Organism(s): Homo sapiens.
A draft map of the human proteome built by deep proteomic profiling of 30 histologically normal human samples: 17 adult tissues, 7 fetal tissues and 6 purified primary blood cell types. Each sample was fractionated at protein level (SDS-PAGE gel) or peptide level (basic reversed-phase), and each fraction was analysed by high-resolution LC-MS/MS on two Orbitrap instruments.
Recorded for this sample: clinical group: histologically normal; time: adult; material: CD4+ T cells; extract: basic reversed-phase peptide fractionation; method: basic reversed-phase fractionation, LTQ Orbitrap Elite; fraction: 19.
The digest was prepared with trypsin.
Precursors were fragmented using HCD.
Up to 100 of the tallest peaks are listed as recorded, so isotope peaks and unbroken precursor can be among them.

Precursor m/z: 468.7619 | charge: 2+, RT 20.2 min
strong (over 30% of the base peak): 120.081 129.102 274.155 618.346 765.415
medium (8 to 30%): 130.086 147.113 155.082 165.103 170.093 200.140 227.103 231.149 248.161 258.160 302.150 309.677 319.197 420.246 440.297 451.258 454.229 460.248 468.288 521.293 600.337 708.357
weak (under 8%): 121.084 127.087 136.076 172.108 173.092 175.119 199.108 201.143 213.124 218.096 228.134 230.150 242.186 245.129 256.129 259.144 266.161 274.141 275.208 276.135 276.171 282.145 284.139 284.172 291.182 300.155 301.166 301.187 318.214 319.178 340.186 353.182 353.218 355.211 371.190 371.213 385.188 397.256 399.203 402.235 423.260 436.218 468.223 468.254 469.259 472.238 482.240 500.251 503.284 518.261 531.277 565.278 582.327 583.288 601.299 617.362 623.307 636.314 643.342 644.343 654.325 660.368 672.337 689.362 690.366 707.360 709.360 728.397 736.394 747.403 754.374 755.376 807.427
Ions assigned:
- 120.08: imm(F)
- 121.08: imm(F) M+1
- 129.10: y(1)-H2O
- 130.09: y(1)-NH3
- 147.11: y(1)
- 155.08: internal-TA-H2O
- 172.11: b(1)
- 173.09: internal-TA
- 199.11: internal-PT
- 230.15: y(2)-H2O
- 245.13: internal-FP
- 248.16: y(2)
- 256.13: internal-TTA-H2O
- 259.14: b(4) 2+
- 274.14: internal-TTA
- 282.15: internal-PTT-H2O
- 291.18: a(2)
- 300.16: internal-PTT
- 301.17: b(2)-H2O
- 301.19: y(3)-H2O
- 302.15: b(2)-NH3
- 309.68: y(6) 2+
- 319.18: b(2)
- 319.20: y(3)
- 371.19: internal-PTTA
- 399.20: b(3)-NH3
- 402.24: y(4)-H2O
- 420.25: y(4)
- 460.25: precursor-NH3 2+
- 472.24: internal-PTTAT
- 500.25: b(4)-NH3
- 503.28: y(5)-H2O
- 521.29: y(5)
- 600.34: y(6)-H2O
- 601.30: b(5)-NH3
- 618.35: y(6)
- 672.34: b(6)-NH3
- 689.36: b(6)
- 747.40: y(7)-H2O
- 765.42: y(7)
Possible peptides:
1. [Carbamyl]-KFPTTATK [very high, 99%]
Theoretical neutral mass: 935.5076 Da
Explained intensity: 60%
Source protein: Protein phosphatase 1 regulatory subunit 12A (PPP1R12A, O14974)
Residues: 413-420
Measured neutral mass: 935.509 Da
Residues whose order the peaks leave open: none